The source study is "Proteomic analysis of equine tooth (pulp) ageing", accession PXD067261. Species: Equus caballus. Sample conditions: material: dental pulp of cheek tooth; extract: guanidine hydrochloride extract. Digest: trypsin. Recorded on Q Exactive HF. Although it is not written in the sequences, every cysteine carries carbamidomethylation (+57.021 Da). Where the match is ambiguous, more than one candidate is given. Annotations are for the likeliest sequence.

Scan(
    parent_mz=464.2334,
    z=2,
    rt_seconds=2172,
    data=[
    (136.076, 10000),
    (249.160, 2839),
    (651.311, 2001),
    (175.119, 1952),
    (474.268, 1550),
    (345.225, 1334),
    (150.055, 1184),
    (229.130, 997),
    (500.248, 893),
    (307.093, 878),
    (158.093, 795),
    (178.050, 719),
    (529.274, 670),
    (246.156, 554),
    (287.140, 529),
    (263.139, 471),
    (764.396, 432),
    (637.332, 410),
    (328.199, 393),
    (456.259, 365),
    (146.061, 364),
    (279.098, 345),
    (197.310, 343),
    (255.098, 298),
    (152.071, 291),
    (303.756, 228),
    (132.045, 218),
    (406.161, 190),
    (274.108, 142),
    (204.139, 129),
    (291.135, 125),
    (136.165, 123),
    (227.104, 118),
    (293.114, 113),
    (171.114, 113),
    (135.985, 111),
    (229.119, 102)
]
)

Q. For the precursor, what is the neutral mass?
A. Neutral mass = 2 × (m/z − 1.00728) = 926.452 Da.

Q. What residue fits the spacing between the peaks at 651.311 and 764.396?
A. The spacing comes out at 113.085. That corresponds to leucine or isoleucine (L/I), residue mass 113.084.

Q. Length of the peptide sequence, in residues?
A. 7 amino acid residues.

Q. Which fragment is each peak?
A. 136.076 [imm Y] | 158.093 [y1-NH3] | 175.119 [y1] | 229.130 [y2-NH3] | 246.156 [y2] | 249.160 [a2] | 406.161 [internal EFE] | 651.311 [y5] | 764.396 [y6]

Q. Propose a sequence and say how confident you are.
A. YLEFEAR [0.90]

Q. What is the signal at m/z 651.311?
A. m/z 651.311 is y5: the last 5 residues (EFEAR), charge 1+.